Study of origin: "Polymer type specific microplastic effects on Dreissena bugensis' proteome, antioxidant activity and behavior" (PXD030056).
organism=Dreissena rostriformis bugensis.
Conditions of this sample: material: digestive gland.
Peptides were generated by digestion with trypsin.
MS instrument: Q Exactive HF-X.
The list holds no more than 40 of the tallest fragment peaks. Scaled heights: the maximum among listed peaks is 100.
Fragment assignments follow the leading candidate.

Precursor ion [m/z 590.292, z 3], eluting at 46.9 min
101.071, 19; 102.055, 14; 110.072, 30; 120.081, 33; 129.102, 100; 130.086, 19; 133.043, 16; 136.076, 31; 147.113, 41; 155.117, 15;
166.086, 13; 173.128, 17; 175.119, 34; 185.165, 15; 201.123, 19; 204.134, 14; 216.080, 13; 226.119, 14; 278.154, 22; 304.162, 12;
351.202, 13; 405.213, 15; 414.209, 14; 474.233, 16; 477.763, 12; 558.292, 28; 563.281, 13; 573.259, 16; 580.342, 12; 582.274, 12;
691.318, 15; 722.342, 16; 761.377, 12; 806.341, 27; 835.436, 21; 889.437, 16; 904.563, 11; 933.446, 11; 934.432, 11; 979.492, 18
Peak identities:
- 147.11: y1
- 204.13: y2
- 351.20: y3
- 304.16: y5(2+)
- 722.34: y6
- 835.44: y7
- 414.21: b3
- 691.32: b5
- 806.34: b6
- 934.43: b7
- 129.10: y1-H2O
- 130.09: y1-NH3
- 573.26: b9-NH3(2+)
- 101.07: immonium Q
- 102.06: immonium E
- 120.08: immonium F
- 136.08: immonium Y
Proposed sequence: RQEYNDKLDQQFGK
Reliability: 99%
Mods: none
Molecular formula: C76H117N23O26
Calculated mass: 1767.8540 Da
Share of listed intensity explained: 52%
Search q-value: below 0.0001
Precursor neutral mass: 1767.854 Da
Stretches of unproven order: R1-E3, Y4-N5